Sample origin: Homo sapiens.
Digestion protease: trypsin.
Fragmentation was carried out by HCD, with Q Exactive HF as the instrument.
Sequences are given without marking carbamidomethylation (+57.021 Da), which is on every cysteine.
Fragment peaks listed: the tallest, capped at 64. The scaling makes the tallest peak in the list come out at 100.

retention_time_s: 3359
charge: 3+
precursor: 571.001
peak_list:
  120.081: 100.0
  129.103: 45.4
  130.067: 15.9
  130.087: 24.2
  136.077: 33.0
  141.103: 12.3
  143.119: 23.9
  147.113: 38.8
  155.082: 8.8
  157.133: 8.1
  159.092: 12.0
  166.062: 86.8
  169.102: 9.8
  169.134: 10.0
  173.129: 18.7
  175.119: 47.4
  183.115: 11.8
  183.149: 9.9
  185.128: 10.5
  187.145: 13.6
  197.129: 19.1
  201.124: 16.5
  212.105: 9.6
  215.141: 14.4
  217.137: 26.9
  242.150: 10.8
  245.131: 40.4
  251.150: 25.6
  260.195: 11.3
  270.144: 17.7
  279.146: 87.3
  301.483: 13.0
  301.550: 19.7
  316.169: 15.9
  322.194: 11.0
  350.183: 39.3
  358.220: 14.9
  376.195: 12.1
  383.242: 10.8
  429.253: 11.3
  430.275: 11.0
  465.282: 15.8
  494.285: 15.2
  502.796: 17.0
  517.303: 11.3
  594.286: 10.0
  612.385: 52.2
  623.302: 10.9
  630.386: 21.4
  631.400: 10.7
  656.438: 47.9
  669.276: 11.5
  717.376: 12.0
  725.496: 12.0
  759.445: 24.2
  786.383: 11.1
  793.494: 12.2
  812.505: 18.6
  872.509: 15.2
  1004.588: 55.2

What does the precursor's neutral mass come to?
Neutral mass: 1709.981 Da; formula: (m/z − 1.00728) × 3.

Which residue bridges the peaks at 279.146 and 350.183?
The peaks are 71.037 apart, matching alanine (A) with residue mass 71.037.

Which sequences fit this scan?
(fo)-HLAPFLPNHPVISLK
Estimated confidence: 0.90

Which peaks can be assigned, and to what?
y1: 147.113
y2: 260.195
y6: 656.438
y7: 793.494
y9: 1004.588
y9^2: 502.796
b1: 166.062
b2: 279.146
b3: 350.183
y1-H2O: 129.103
y1-NH3: 130.087
y9-NH3^2: 494.285
a2: 251.150
LA-CO internal: 157.133
PV-CO internal: 169.134
IS-CO internal: 173.129
IS-H2O internal: 183.115
LA internal: 185.128
PV internal: 197.129
IS internal: 201.124
PN internal: 212.105
PF internal: 245.131
APF internal: 316.169
LAPF internal: 429.253
Imm-F: 120.081

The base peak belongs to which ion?
The peak at m/z 120.081 belongs to Imm-F, i.e. the immonium ion of phenylalanine.

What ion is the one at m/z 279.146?
The ion b2 gives the peak at m/z 279.146; it corresponds to the first 2 residues (HL), charge 1+.

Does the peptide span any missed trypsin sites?
It has none.